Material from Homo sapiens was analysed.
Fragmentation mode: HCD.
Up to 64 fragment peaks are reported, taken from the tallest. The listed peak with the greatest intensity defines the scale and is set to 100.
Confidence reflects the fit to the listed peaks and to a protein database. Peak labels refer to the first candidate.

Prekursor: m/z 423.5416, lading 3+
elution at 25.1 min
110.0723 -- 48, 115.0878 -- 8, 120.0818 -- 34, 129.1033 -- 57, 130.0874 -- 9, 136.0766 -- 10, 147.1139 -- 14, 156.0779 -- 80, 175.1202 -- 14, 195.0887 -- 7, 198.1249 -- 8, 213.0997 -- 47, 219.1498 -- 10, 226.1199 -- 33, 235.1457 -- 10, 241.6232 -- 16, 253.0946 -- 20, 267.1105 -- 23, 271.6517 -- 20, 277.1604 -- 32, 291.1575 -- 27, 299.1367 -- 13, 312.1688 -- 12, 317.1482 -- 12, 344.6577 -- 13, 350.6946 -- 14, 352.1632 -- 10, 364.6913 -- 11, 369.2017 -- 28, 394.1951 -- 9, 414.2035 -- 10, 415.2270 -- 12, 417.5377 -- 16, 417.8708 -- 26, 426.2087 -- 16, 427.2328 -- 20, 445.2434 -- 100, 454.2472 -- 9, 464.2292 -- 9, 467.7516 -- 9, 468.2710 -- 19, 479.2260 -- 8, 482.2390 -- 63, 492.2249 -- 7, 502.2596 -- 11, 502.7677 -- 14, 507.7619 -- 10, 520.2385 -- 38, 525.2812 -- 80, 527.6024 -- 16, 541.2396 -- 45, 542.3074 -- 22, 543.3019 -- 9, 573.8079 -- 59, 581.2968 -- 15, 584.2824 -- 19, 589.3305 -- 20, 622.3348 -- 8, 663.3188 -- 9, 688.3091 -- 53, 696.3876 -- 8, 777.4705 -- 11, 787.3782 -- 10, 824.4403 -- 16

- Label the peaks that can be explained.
  - y1, 156.0779
- y2, 213.0997
- y3, 312.1688
- y4, 426.2087
- y5, 541.2396
- y6, 688.3091
- y6^2+, 344.6577
- y7, 787.3782
- y7^2+, 394.1951
- y9^2+, 520.2385
- y10^2+, 584.2824
- b4, 482.2390
- b4^2+, 241.6232
- b5^2+, 291.1575
- b6^2+, 364.6913
- b8^2+, 479.2260
- y2-H2O, 195.0887
- b4-H2O, 464.2292
- a4, 454.2472
- precursor-H2O^3+, 417.5377
- DH internal, 253.0946
- DHV internal, 352.1632
- imm. H, 110.0723
- imm. F, 120.0818

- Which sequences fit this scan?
  TKDHVFDNVGH
Estimated probability: 99%
Also possible: -